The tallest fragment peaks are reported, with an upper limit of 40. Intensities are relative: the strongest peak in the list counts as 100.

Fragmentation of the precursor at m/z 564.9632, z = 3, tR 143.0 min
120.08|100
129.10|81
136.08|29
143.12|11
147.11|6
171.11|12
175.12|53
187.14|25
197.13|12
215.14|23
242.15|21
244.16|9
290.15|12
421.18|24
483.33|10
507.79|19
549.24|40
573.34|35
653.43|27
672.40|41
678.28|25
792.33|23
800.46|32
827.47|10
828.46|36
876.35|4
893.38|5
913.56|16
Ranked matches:
  KLLAGLGFTNEQMDR	0.99
Modifications: none | Share of listed intensity explained: 50% | Bonds covered: 9 of 14 | Protein match: Probable ATP-binding protein YheS (yheS, Q88RD6) | Protein's organism: Pseudomonas putida | Observed mass: 1691.868 Da | Residues the ladder does not order: K1-G5, L6-G7
Matched peaks:
m/z 120.08: imm(F)
m/z 143.12: internal-GL-CO
m/z 171.11: internal-GL
m/z 175.12: y(1)
m/z 242.15: internal-LAG
m/z 290.15: y(2)
m/z 421.18: y(3)
m/z 483.33: b(5)
m/z 549.24: y(4)
m/z 653.43: b(7)
m/z 678.28: y(5)
m/z 792.33: y(6)
m/z 876.35: y(7)-NH3
m/z 893.38: y(7)

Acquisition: Sample species: Pseudomonas putida KT2440. Recorded for this sample: strain: PaW85 (KT2440 isogenic); material: whole cells; genotype: truA deletion; medium: M9 glucose + casamino acids; time: mid-log phase. Protease: trypsin. Note that the instrument was LTQ Orbitrap XL.